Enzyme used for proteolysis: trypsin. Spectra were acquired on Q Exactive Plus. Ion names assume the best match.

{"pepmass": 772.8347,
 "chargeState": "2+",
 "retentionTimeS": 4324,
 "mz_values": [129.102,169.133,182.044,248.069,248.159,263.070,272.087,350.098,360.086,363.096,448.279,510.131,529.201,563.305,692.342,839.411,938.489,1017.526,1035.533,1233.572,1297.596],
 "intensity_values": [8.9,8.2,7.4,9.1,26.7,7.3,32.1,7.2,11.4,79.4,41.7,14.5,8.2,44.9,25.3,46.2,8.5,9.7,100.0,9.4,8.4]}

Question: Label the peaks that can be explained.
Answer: y2 +TK (248.16), y4 +SI (448.28), y5 +N[Deamidated] (563.31), y6 +E (692.34), y7 +F (839.41), y8 +V (938.49), y9 +P (1035.53), y11 +DM[Oxidation] (1297.60), b2 +SC[Carbamidomethyl] (248.07), b3 +D (363.10), b4 +M[Oxidation] (510.13), y1-H2O (129.10), y9-H2O (1017.53), int. DM[Oxidation] (263.07)

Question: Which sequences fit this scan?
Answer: SC[Carbamidomethyl]DM[Oxidation]PVFEN[Deamidated]SITK
Confidence in the match: 98%
Competing matches: -

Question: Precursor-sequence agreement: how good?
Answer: The m/z should be 772.8340 in theory, so the error is +0.9 ppm.

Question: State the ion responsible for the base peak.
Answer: For m/z 1035.533, the assignment is y9: the last 9 residues (PVFENSITK), charge 1+.

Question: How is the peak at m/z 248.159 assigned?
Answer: m/z 248.159: y2, the last 2 residues (TK), charge 1+.

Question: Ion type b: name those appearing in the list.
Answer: b2, b3 and b4.